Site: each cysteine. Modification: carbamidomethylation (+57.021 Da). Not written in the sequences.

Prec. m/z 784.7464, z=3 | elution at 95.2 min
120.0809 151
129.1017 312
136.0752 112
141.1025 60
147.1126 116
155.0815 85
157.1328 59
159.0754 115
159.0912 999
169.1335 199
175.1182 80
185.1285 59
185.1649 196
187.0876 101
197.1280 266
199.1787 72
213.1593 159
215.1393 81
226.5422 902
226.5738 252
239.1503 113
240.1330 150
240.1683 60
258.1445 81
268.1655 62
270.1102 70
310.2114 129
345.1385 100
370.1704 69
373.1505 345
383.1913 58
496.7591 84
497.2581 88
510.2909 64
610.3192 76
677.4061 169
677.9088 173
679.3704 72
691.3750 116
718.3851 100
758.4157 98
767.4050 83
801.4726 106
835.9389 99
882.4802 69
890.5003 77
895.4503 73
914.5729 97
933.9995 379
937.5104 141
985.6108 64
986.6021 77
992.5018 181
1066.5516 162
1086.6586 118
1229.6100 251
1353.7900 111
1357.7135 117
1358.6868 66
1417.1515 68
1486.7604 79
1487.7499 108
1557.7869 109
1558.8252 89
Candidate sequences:
1) DAWIPVIAEKYEFVNSTTLR	high
Calculated mass: 2351.2161 Da | Error: +0.5 ppm | Intensity explained: 37% | Source protein: Peptide ABC transporter substrate-binding protein (CBS1_00730, A0ABX5QPV6) | Residues the ladder does not order: D1-W3, P5-V6, F13-V14, N15-L19
Fragment assignments:
120.0809 151 F immonium
129.1017 312 ?
136.0752 112 Y immonium
141.1025 60 ?
147.1126 116 ?
155.0815 85 ?
157.1328 59 ?
159.0754 115 a(2)
159.0912 999 W immonium
169.1335 199 ?
175.1182 80 y(1)
185.1285 59 ?
185.1649 196 ?
187.0876 101 ?
197.1280 266 ?
199.1787 72 ?
213.1593 159 ?
215.1393 81 ?
226.5422 902 ?
226.5738 252 ?
239.1503 113 ?
240.1330 150 ?
240.1683 60 ?
258.1445 81 ?
268.1655 62 ?
270.1102 70 ?
310.2114 129 internal-IPV
345.1385 100 ?
370.1704 69 ?
373.1505 345 b(3)
383.1913 58 ?
496.7591 84 ?
497.2581 88 ?
510.2909 64 internal-PVIAE
610.3192 76 ?
677.4061 169 ?
677.9088 173 ?
679.3704 72 ?
691.3750 116 y(6)
718.3851 100 ?
758.4157 98 ?
767.4050 83 ?
801.4726 106 ?
835.9389 99 y(14)++
882.4802 69 ?
890.5003 77 ?
895.4503 73 ?
914.5729 97 ?
933.9995 379 y(16)++
937.5104 141 y(8)
985.6108 64 ?
986.6021 77 ?
992.5018 181 ?
1066.5516 162 y(9)
1086.6586 118 ?
1229.6100 251 y(10)
1353.7900 111 ?
1357.7135 117 y(11)
1358.6868 66 ?
1417.1515 68 ?
1486.7604 79 y(12)
1487.7499 108 ?
1557.7869 109 y(13)
1558.8252 89 ?

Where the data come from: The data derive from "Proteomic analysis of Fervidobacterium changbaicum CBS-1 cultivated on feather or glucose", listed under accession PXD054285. The biological source of the sample is Fervidobacterium changbaicum. Sample conditions: strain: CBS-1; genome: CP026721. Peptides were generated by digestion with trypsin. Data acquired on Orbitrap Exploris 480.